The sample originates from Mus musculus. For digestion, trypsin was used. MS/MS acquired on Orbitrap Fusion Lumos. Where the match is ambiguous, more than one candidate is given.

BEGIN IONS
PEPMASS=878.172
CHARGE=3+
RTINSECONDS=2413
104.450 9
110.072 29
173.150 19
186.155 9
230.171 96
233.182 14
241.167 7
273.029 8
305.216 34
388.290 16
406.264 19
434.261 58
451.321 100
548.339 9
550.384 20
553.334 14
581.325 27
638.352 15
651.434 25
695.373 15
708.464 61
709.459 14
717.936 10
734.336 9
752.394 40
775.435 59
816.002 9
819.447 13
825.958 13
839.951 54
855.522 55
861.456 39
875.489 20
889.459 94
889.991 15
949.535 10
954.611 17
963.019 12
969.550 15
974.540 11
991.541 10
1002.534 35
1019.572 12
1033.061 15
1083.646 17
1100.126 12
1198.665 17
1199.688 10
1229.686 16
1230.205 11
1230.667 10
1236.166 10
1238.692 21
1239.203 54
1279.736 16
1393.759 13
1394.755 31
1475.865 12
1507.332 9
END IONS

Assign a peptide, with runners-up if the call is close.
(+304.21)-EFGGGHIK(+304.21)DEVFGTVK(+304.21)
Probability correct: 0.99

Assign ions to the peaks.
451.321 y1
889.459 b6
708.464 y4
775.435 b9²⁺
434.261 b1
855.522 y5
839.951 b10²⁺
752.394 b5
861.456 a6
1002.534 b7
305.216 cleaved tag
110.072 imm. H
581.325 b2
651.434 y3
550.384 y2
406.264 a1
1198.665 y8
1083.646 y7
954.611 y6
1033.061 b14-H2O²⁺
695.373 b4
969.550 y12²⁺
638.352 b3
553.334 a2
963.019 b12²⁺
1100.126 y15²⁺
974.540 a7
991.541 b13²⁺
548.339 internal K(+304.21)D
816.002 y9²⁺

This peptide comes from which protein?
Twinfilin-1 (Twf1, Q91YR1), residues 111 to 126.

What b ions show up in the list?
b1, b2, b3, b4, b5, b6, b7, b9, b10, b12 and b13.

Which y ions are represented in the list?
y1, y2, y3, y4, y5, y6, y7, y8, y9, y12 and y15.